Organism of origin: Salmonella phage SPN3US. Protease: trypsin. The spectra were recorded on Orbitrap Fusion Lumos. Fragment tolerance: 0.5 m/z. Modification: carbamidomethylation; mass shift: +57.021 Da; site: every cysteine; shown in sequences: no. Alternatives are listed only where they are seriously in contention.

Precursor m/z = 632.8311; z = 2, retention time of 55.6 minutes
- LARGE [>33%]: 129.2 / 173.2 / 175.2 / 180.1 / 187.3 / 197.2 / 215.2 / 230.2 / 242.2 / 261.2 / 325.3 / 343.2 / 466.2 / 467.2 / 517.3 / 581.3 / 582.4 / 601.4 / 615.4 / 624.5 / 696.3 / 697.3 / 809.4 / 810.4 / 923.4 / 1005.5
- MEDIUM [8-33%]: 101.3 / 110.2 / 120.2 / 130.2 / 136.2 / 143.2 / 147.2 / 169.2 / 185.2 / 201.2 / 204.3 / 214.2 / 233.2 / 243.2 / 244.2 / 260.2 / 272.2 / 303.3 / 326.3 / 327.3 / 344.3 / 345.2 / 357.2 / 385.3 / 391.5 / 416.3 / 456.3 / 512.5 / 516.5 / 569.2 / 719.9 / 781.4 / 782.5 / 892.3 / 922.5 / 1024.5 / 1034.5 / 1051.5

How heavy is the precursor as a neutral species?
1263.648 Da. Working: subtract the proton mass 1.00728 from the m/z, then multiply by 2.

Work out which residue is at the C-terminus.
Arginine [R].

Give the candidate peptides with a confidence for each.
LTQLIDDYQR
Certainty: 0.99

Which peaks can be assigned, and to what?
136.2 [imm Y], 175.2 [y(1)], 187.3 [a(2)], 197.2 [b(2)-H2O], 215.2 [b(2)], 303.3 [y(2)], 325.3 [b(3)-H2O], 343.2 [b(3)], 456.3 [b(4)], 466.2 [y(3)], 581.3 [y(4)], 696.3 [y(5)], 781.4 [b(7)-H2O], 782.5 [b(7)-NH3], 809.4 [y(6)], 922.5 [y(7)]

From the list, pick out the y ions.
y1, y2, y3, y4, y5, y6 and y7.